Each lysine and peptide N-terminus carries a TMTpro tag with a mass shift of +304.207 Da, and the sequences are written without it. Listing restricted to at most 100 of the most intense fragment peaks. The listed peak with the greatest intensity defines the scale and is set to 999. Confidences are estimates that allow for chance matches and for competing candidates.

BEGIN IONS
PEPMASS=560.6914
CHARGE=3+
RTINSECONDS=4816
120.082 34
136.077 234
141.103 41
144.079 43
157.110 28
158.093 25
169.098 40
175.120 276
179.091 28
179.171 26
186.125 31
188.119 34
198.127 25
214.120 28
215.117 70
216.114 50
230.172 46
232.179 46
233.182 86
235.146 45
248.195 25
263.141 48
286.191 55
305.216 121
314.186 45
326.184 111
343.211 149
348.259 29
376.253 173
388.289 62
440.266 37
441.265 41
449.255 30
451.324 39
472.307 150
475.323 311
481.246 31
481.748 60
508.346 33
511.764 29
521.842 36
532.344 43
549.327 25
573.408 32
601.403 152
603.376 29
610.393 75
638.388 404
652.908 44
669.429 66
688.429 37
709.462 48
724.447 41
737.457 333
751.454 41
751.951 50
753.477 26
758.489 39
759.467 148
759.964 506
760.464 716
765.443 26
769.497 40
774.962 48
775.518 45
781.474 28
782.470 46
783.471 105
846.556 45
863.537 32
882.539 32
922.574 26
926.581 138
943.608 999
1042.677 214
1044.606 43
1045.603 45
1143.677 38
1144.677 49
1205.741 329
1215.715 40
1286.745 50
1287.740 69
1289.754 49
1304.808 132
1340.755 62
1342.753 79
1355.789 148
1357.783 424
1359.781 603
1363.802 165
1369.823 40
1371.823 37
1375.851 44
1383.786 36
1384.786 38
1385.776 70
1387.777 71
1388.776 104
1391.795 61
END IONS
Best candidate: AVYVPAKPAR
Match probability: 99%
Molecular formula: C66[13C]14H132N16[15N]4O18 | Precursor mass error: +8.6 ppm | Bond coverage: 8 of 9 | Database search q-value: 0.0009 | Source protein: SH3 and multiple ankyrin repeat domains protein 2 (Shank2, Q80Z38) | Location: 625-634 | Observed mass: 1679.052 Da | Order not shown by the fragments: P8-A9
Fragment assignments:
ion	m/z
y_1 +R	175.120
y_3 +PA	343.211
y_4 +K	775.518
y_5 +A	846.556
y_6 +P	943.608
y_6++	472.307
y_7 +V	1042.677
y_7++	521.842
y_8 +Y	1205.741
y_8++	603.376
y_9 +V	1304.808
y_9++	652.908
b_1 +A	376.253
b_2 +V	475.323
b_3 +Y	638.388
b_4 +V	737.457
b_7++ +PAK	669.429
b_9++ +PA	753.477
y_1-H2O	157.110
y_1-NH3	158.093
y_3-NH3	326.184
y_4-NH3	758.489
y_6-NH3	926.581
a_1	348.259
a_3	610.393
a_4	709.462
int. PA-CO	141.103
int. PA	169.098
int. VY-CO	235.146
int. VY	263.141
int. PAK	601.403
int. PAKPA	769.497
immonium Y	136.077
intact tag	305.216

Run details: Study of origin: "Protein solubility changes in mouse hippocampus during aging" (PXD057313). The sample derives from Mus musculus. Conditions of this sample: run type: fraction series; material: hippocampus; fraction: 14. Digest: trypsin. Fragmentation was carried out by HCD, with Orbitrap Exploris 480 as the instrument.